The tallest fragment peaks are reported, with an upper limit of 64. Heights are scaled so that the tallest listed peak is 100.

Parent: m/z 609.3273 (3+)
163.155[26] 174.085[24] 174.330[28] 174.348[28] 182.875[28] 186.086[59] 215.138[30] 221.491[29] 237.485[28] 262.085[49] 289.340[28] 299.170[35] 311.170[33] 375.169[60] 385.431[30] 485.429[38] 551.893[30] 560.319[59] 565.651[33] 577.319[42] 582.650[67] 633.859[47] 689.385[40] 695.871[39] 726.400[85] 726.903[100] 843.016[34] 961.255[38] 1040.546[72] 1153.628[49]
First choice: M[Oxidation]NIGQILETHLGWVAK
ID confidence: 90%
PTMs: oxidation on M1
Elemental formula: C82H132N22O23S
Share of listed intensity explained: 52%
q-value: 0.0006
Protein: DNA-directed RNA polymerase subunit beta (rpoB, P60281)
Residues: 917-932
Measured neutral mass: 1824.960 Da
Order taken from the database: M1-N2, G4-Q5, E8-L11, G12-K16
Peak identities:
b2: 262.085
IGQ internal: 299.170
b3-CH4SO: 311.170
b3: 375.169
y5: 560.319
y10 2+: 577.319
y11 2+: 633.859
y12-NH3 2+: 689.385
y13 2+: 726.400
y13 2+ 13C: 726.903
y9: 1040.546
y10: 1153.628

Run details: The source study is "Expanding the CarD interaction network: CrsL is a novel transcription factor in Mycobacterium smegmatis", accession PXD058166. The analysed material came from Mycolicibacterium smegmatis. The sample: material: cells; genotype: CarD-FLAG; treatment: anhydrotetracycline induction; dose: 1 ng/mL anhydrotetracycline; time: exponential phase (6 h); medium: Middlebrook 7H9 with 0.2% glycerol and 0.05% Tween 80; extract: anti-FLAG immunoprecipitation eluate. Proteins were subjected to digestion with trypsin. Acquisition: HCD on Orbitrap Fusion Lumos.